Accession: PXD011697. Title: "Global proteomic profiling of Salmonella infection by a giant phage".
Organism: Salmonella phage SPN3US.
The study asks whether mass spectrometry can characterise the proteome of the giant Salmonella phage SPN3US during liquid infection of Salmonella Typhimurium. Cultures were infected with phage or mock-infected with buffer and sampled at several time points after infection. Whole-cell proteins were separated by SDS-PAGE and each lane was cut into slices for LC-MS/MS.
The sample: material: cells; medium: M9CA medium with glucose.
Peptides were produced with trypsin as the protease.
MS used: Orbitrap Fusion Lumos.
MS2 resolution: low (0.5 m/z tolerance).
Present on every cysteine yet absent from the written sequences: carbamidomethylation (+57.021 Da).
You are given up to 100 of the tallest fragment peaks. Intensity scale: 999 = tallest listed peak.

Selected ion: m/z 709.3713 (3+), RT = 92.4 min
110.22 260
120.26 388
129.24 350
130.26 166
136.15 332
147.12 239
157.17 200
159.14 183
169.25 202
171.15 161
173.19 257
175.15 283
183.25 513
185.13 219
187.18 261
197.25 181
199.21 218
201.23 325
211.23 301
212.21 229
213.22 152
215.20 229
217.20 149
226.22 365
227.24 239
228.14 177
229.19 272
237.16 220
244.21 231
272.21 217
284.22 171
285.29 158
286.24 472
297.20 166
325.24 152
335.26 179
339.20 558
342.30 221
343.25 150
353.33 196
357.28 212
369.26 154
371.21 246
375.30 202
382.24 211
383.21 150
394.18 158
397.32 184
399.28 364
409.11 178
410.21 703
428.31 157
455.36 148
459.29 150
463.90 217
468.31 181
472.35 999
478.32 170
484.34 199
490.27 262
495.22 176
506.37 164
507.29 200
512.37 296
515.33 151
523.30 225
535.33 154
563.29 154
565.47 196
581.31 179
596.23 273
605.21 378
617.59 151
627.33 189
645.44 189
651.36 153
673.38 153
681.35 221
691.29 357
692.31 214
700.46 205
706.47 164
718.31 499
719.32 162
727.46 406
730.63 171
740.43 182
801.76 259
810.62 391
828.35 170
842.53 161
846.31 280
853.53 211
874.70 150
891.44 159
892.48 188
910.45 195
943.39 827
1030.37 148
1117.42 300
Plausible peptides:
#1 IDGILLDLGVSSPQLDDAER (very strong)
Modifications: none | Monoisotopic mass: 2125.0903 Da | Mass error: +0.8 ppm | Explained intensity: 25% | Observed mass: 2125.092 Da
Fragment annotation:
157.17,y1-H2O
175.15,y1
201.23,a2
211.23,b2-H2O
229.19,b2
286.24,b3
375.30,y3
399.28,b4
490.27,y4
512.37,b5
605.21,y5
718.31,y6
719.32,y6 isotope
740.43,b7
846.31,y7
853.53,b8
910.45,b9
943.39,y8
1030.37,y9
1117.42,y10